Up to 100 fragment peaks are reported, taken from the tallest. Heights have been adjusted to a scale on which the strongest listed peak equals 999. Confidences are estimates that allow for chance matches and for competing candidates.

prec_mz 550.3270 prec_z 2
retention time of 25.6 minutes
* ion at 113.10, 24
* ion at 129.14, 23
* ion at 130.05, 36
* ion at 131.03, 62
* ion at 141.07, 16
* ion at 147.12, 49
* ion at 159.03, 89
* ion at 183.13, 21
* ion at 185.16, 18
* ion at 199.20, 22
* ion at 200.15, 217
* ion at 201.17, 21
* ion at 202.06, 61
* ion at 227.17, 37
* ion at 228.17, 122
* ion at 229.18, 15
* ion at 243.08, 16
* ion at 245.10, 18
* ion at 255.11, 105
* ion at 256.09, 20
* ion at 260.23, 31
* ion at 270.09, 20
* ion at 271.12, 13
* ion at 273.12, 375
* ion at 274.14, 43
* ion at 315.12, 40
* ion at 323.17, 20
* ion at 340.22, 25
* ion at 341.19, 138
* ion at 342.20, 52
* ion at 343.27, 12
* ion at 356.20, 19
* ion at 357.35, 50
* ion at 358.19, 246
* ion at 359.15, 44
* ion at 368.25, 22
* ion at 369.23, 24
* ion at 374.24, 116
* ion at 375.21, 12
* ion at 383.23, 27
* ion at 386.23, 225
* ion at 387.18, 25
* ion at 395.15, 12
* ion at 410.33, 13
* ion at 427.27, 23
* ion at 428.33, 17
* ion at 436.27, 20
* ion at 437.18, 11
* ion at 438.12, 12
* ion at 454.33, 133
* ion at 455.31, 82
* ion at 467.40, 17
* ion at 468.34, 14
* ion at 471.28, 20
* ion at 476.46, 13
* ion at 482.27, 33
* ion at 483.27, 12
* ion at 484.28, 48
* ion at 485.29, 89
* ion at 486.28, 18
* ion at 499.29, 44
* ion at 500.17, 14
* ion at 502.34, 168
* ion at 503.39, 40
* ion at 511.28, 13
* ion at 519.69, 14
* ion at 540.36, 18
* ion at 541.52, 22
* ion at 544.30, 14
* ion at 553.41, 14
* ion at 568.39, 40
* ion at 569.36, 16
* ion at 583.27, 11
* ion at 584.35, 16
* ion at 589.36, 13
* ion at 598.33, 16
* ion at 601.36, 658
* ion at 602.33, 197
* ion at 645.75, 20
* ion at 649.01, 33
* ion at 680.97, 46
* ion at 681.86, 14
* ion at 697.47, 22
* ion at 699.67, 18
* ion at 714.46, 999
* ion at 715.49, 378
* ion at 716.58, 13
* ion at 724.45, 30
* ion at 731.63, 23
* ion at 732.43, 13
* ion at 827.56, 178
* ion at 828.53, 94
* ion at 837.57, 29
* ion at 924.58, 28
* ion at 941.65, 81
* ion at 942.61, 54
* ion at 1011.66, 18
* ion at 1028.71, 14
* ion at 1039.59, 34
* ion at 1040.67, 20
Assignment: ASNIIVQNLK
Est. probability: 99%
Mods: none
Elemental formula: C48H86N14O15
Bond coverage: 8 of 9
Measured neutral mass: 1098.639 Da
Order not shown by the fragments: A1-S2
Peak annotations:
y1+ 147.12
y2+ 260.23
y3+ 374.24
y4+ 502.34
y5+ 601.36
y6+ 714.46
y7+ 827.56
y8+ 941.65
b2+ 159.03
b3+ 273.12
b4+ 386.23
b5+ 499.29
y1-H2O+ 129.14
y1-NH3+ 130.05
y4-H2O+ 484.28
y4-NH3+ 485.29
y6-NH3+ 697.47
y8-NH3+ 924.58
b3-H2O+ 255.11
b4-H2O+ 368.25
b4-NH3+ 369.23
b5-NH3+ 482.27
a2+ 131.03
a4+ 358.19
y3+ isotope 375.21
b4+ isotope 387.18
b5-NH3+ isotope 483.27
y4-NH3+ isotope 486.28
b5+ isotope 500.17
y4+ isotope 503.39
y5+ isotope 602.33
y6+ isotope 715.49
y7+ isotope 828.53
y8+ isotope 942.61

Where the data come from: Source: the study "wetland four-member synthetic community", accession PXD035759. Cleavage enzyme: trypsin. Instrument = LTQ Orbitrap Elite; fragmentation = HCD. The fragment scans are low resolution (about ±0.5 m/z).